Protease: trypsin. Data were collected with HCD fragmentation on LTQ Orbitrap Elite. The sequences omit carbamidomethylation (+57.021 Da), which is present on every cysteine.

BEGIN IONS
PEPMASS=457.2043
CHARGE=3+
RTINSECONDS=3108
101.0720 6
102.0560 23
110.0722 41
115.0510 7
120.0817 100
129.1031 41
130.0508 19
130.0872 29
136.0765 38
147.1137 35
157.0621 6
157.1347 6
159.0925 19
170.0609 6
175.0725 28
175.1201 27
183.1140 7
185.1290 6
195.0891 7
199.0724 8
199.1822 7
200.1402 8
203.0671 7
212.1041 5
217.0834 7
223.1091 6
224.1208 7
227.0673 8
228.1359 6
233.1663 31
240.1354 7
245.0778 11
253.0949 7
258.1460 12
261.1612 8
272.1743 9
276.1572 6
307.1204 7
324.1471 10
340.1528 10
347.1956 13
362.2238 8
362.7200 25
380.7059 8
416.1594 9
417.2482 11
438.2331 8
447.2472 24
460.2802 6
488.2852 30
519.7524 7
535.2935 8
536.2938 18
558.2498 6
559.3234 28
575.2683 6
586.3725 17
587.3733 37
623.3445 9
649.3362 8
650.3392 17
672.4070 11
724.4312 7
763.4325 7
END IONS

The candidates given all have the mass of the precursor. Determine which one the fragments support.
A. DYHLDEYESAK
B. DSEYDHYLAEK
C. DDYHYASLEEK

DSEYDHYLAEK, candidate B. Matched b and y fragment ions: 2 for A, 8 for B and 2 for C.

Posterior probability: 99%
Fragment assignments:
110.0722,immonium H
129.1031,y1-H2O+
136.0765,immonium Y
147.1137,y1+
130.0872,y1-NH3+
175.0725,a2+
102.0560,immonium E
347.1956,y3+
258.1460,y2-H2O+
416.1594,int. YDH
623.3445,y5+
380.7059,y6++
203.0671,b2+
519.7524,y8++
276.1572,y2+
575.2683,y9-H2O++
460.2802,y4+